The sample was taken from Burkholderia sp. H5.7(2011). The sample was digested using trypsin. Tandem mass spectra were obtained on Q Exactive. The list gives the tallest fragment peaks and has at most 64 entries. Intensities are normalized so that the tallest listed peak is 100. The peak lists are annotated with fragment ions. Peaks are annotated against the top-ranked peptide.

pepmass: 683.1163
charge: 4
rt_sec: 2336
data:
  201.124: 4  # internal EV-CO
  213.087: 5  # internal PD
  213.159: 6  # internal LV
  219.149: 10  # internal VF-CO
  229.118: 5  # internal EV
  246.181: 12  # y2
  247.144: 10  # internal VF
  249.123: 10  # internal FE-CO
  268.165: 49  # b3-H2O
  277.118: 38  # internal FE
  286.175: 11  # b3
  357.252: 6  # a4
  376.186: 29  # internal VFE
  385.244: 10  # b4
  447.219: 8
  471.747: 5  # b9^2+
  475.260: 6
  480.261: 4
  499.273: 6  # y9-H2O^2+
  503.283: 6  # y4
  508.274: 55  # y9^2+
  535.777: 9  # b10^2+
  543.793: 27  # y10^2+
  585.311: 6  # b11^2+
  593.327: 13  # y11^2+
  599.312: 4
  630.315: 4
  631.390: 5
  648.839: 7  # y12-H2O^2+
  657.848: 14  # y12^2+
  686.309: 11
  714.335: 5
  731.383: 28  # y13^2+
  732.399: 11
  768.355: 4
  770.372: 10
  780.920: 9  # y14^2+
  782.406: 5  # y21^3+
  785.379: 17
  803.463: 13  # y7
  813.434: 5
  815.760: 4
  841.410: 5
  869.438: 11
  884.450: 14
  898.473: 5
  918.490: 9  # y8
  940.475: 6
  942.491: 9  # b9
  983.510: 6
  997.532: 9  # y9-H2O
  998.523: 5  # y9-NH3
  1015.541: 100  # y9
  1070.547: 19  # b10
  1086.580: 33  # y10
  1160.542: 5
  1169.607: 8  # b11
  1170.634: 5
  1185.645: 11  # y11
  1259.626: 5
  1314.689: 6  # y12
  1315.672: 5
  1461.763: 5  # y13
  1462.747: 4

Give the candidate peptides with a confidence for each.
1. ATLVADKNEQVVFEVAPDATKQEVK	near certain

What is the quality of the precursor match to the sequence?
theoretical_mz=683.1144; error=+2.8 ppm.

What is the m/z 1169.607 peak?
The peak at m/z 1169.607 belongs to b11, i.e. the first 11 residues (ATLVADKNEQV), charge 1+.

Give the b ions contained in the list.
b3, b4, b9, b10 and b11.